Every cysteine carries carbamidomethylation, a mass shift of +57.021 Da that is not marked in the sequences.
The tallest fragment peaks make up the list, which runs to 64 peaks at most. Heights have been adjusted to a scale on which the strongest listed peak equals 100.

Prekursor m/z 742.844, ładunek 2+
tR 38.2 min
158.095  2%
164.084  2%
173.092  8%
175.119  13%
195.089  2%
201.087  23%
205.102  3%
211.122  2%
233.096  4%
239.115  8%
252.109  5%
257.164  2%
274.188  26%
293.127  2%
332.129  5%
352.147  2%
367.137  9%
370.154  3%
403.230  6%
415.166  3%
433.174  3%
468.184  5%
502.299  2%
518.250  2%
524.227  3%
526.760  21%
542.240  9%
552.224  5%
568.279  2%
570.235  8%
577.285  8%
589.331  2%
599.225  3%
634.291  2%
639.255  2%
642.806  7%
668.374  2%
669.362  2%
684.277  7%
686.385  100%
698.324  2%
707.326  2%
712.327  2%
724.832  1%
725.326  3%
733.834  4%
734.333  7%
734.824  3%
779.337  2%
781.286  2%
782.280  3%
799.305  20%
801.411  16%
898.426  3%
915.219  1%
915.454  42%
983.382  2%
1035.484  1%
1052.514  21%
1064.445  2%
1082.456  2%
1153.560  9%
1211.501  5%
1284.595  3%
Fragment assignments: 175.119 is y1+ +R, 274.188 is y2+ +V, 403.230 is y3+ +E, 502.299 is y4+ +V, 589.331 is y5+ +S, 686.385 is y6+ +P, 801.411 is y7+ +D, 915.454 is y8+ +N, 1052.514 is y9+ +H, 526.760 is y9++, 1153.560 is y10+ +T, 577.285 is y10++, 1284.595 is y11+ +M, 642.806 is y11++, 707.326 is y12++ +E, 201.087 is b2+ +AE, 332.129 is b3+ +M, 433.174 is b4+ +T, 570.235 is b5+ +H, 684.277 is b6+ +N, 799.305 is b7+ +D, 983.382 is b9+ +PS, 1082.456 is b10+ +V, 1211.501 is b11+ +E, 158.095 is y1-NH3+, 257.164 is y2-NH3+, 668.374 is y6-H2O+, 669.362 is y6-NH3+, 898.426 is y8-NH3+, 1035.484 is y9-NH3+, 518.250 is y9-NH3++, 568.279 is y10-H2O++, 634.291 is y11-NH3++, 698.324 is y12-H2O++, 415.166 is b4-H2O+, 552.224 is b5-H2O+, 782.280 is b7-NH3+, 1064.445 is b10-H2O+, 173.092 is a2+, 542.240 is a5+, 733.834 is precursor-H2O++, 734.333 is precursor-NH3++, 205.102 is internal MT-CO, 233.096 is internal MT, 239.115 is internal TH, 252.109 is internal HN, 352.147 is internal MTH-H2O, 367.137 is internal HND, 370.154 is internal MTH, 468.184 is internal THND
Candidate: AEMTHNDPSVEVR
Probability correct: 0.99
Modified residues: none
Explained intensity: 94%
Neutral mass: 1483.673 Da

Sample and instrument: The specimen is from Bombyx mori. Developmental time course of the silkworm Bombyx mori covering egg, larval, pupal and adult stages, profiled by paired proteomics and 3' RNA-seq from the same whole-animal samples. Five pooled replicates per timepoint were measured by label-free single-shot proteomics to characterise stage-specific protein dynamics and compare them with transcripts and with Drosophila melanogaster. Protein digestion was performed with trypsin. Mass spectrometer: Orbitrap Exploris 480. Fragmentation method: HCD.